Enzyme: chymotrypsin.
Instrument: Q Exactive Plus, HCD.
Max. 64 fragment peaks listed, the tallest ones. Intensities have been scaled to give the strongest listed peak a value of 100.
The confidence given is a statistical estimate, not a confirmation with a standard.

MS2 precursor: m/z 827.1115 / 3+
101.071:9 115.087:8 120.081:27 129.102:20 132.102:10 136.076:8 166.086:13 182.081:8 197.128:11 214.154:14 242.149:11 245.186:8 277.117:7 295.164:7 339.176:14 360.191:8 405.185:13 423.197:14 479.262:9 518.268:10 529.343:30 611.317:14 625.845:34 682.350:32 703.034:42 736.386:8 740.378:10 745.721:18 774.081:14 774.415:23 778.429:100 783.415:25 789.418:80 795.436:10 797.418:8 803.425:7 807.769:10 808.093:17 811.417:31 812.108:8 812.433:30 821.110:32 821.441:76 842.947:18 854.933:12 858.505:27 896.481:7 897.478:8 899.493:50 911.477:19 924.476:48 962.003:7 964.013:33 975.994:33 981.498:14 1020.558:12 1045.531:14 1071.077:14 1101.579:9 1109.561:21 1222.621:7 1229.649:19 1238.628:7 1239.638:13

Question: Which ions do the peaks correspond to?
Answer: {"y1": 132.102, "y2": 245.186, "y4": 529.343, "y7": 858.505, "y9": 1101.579, "y11": 1229.649, "y14++": 778.429, "y15++": 842.947, "y16++": 899.493, "y17++": 964.013, "y18++": 1020.558, "y19++": 1071.077, "b3": 339.176, "b6": 682.350, "b7": 795.436, "b8": 924.476, "b9": 981.498, "b11++": 625.845, "b15++": 811.417, "b16++": 854.933, "b17++": 911.477, "b18++": 975.994, "b4-NH3": 423.197, "b19-NH3++": 1045.531, "b20-NH3++": 1109.561, "a8": 896.481, "prec-H2O+++": 821.110, "prec-NH3+++": 821.441, "int. QI-CO": 214.154, "int. QI": 242.149, "Imm-Q": 101.071, "a8 isotope": 897.478}

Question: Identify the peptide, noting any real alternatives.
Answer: (pyro)-QARTIEIEGLRGANESLERQIL
P(correct): 99%